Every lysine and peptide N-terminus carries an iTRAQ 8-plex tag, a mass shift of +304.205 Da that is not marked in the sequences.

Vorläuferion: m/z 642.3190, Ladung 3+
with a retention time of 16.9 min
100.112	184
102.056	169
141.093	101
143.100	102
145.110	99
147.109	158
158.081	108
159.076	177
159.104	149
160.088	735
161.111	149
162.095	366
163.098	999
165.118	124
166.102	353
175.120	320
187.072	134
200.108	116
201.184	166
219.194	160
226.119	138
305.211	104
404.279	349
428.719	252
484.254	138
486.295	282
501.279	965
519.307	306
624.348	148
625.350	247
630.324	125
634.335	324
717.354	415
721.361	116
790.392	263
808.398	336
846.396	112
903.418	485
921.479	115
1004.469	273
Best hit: VDN(deam)SSLTGESEPQTR 99%
Modified residues: deamidation on N3 | Molecular formula: C71[13C]7H129N22[15N]O33 | Bond coverage: 12 of 14 | Precursor neutral mass: 1923.935 Da | Order taken from the database: P12-T14
Peak labels: y4 501.279, y8 903.418, y6 717.354, b1 404.279, b5 808.398, b3 634.335, y1 175.120, b2 519.307, y9 1004.469, b5-H2O 790.392, int. TG 159.076, immonium E 102.056, int. PQ 226.119, y4-NH3 484.254, int. GE 187.072, y5 630.324, b4 721.361, b6 921.479, y7 846.396, intact tag 305.211

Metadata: In terms of species, the sample is from Acanthochromis polyacanthus. Sample conditions: material: whole brain; time: juvenile, 5 weeks old; extract: protein, tryptic peptides, SCX fractionated; mixed channels: control and elevated CO2 (short-term, long-term, inter-generational) for sensitive and tolerant parental phenotypes. Enzyme: trypsin. Mass spectrometer used: Q Exactive HF.